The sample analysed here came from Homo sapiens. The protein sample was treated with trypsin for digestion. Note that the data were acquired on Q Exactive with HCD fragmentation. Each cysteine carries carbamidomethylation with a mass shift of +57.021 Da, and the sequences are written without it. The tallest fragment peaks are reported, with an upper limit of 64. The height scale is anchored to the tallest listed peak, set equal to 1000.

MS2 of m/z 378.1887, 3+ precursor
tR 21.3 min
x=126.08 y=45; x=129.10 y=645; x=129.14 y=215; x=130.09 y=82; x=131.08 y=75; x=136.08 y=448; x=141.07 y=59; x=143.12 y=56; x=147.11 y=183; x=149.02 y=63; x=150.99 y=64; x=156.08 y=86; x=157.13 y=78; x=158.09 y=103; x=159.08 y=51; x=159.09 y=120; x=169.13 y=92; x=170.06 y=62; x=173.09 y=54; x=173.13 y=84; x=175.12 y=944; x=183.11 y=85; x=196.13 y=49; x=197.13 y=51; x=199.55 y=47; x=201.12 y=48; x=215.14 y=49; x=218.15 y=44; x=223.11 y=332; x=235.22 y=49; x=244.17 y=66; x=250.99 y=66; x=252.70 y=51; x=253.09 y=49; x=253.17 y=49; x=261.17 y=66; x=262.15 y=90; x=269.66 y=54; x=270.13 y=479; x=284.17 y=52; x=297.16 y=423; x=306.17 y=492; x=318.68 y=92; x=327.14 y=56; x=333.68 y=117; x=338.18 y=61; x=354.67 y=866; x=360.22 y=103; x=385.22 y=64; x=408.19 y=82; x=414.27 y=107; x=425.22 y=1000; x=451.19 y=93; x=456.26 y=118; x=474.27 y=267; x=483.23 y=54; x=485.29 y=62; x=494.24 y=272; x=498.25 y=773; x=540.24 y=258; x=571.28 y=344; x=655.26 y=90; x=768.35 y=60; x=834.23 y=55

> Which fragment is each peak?
175.12 → y1 +R
338.18 → y2 +Y
425.22 → y3 +S
540.24 → y4 +D
655.26 → y5 +N[Deamidated]
768.35 → y6 +L
498.25 → y8 2+ +AR
183.11 → b3 2+ +HAR
297.16 → b5 2+ +LN[Deamidated]
354.67 → b6 2+ +D
158.09 → y1-NH3
408.19 → y3-NH3
456.26 → internal-ARLN[Deamidated]
136.08 → imm(Y)

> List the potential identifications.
{"HARLN[Deamidated]DSYR": "firm, 98%"}

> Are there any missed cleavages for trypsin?
1, C-terminal to R3.

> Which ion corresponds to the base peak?
m/z 425.22 corresponds to y3, i.e. the last 3 residues (SYR), charge 1+.